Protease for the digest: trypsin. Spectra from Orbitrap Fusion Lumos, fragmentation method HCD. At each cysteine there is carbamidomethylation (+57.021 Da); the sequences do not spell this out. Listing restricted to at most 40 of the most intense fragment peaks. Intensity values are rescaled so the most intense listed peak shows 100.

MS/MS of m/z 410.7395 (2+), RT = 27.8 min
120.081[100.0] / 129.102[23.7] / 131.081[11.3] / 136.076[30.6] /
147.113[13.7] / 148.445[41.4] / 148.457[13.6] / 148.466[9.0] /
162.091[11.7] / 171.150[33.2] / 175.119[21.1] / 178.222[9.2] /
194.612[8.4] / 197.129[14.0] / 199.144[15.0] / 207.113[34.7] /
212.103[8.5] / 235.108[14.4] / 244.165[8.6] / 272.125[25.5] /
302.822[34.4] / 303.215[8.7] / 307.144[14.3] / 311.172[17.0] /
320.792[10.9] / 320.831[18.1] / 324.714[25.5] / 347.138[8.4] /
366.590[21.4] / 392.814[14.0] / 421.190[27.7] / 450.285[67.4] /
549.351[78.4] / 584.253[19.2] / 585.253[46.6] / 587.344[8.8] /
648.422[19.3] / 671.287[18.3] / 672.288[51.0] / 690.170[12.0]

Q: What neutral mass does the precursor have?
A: 819.464 Da; that is (m/z − 1.00728) times 2.

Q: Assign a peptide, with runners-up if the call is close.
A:
* GDVVFKR: very strong, 99%

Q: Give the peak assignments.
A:
120.081	immonium F
175.119	y(1)
272.125	b(3)
303.215	y(2)
324.714	y(5) 2+
450.285	y(3)
549.351	y(4)
648.422	y(5)

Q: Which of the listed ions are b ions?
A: b3.

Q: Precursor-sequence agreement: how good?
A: Computed m/z 410.7374, giving +5.1 ppm error.